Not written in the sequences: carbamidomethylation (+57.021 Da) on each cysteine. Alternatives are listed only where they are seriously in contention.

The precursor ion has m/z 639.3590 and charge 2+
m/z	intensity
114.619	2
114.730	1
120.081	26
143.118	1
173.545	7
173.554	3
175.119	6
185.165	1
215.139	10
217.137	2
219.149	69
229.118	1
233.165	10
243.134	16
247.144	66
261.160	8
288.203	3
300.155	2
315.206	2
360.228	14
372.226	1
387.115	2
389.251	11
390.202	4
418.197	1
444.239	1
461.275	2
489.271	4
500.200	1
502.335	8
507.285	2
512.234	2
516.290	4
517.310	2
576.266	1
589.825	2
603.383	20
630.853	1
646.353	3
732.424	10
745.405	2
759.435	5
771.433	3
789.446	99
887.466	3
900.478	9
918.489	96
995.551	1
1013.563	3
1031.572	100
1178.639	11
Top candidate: VFLEGETITLR, probability 99%
Molecular formula: C58H96N14O18
Precursor mass error: +0.6 ppm
Backbone bonds with an ion: 10 of 10
Neutral mass: 1276.703 Da
What each peak is: {"imm F": 120.08, "y_1": 175.12, "int(TI)": 215.14, "a_2": 219.15, "int(FL-CO)": 233.17, "int(LE)": 243.13, "b_2": 247.14, "int(FL)": 261.16, "y_2": 288.20, "int(LEG)": 300.16, "b_3": 360.23, "y_3-NH3": 372.23, "y_3": 389.25, "int(FLE)": 390.20, "a_4": 461.28, "b_4": 489.27, "y_4": 502.34, "y_9-H2O++": 507.29, "y_9++": 516.29, "y_10++": 589.83, "y_5": 603.38, "y_6": 732.42, "y_7-H2O": 771.43, "y_7": 789.45, "y_8-H2O": 900.48, "y_8": 918.49, "y_9-H2O": 1013.56, "y_9": 1031.57, "y_10": 1178.64}

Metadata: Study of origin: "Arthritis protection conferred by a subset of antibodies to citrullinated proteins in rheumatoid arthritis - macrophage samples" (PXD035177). The sample was prepared from Mus musculus. Protease used: trypsin. Spectra from Orbitrap Fusion Lumos, fragmentation method HCD.